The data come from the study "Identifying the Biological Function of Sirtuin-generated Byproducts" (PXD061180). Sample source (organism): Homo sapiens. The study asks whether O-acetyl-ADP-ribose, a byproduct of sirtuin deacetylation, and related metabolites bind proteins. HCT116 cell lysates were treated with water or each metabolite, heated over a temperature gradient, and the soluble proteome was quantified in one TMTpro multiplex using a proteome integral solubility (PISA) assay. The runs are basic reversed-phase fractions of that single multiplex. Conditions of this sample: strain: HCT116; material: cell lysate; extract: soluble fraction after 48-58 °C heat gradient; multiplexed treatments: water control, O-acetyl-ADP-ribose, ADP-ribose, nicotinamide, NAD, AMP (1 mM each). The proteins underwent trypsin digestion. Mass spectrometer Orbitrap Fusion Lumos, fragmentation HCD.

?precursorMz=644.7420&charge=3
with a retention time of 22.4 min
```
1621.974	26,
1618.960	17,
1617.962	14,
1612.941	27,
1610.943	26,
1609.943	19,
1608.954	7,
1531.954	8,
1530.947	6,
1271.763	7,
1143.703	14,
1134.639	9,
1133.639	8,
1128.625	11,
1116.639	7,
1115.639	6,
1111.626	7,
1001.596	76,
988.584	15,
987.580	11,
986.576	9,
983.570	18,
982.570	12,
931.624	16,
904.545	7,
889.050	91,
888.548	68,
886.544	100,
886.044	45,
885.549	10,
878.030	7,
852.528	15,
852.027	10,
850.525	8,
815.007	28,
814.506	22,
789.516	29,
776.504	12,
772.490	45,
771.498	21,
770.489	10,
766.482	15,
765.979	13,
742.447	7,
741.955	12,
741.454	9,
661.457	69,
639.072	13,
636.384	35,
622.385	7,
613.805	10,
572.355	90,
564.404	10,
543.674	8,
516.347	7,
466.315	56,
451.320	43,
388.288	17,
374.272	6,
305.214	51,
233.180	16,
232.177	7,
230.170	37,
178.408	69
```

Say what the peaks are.
451.320 [y1], 564.404 [y2], 661.457 [y3], 789.516 [y4], 904.545 [y5], 1001.596 [y6], 1530.947 [y8], 765.979 [y8++], 931.624 [b3], 466.315 [b3++], 1143.703 [b5], 572.355 [b5++], 1271.763 [b6], 636.384 [b6++], 741.454 [b8++], 772.490 [y4-NH3], 374.272 [a1], 639.072 [p-NH3+++], 742.447 [int. PK[+304.2071]PD], 305.214 [whole tag], 741.955 [b8++ M+1], 766.482 [y8++ M+1], 1531.954 [y8 M+1]

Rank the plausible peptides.
[+304.2071]-PPK[+304.2071]PDQPLK[+304.2071]
Chance of being right: 0.99

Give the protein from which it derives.
Eukaryotic translation initiation factor 4B (EIF4B, P23588), residues 464 to 472.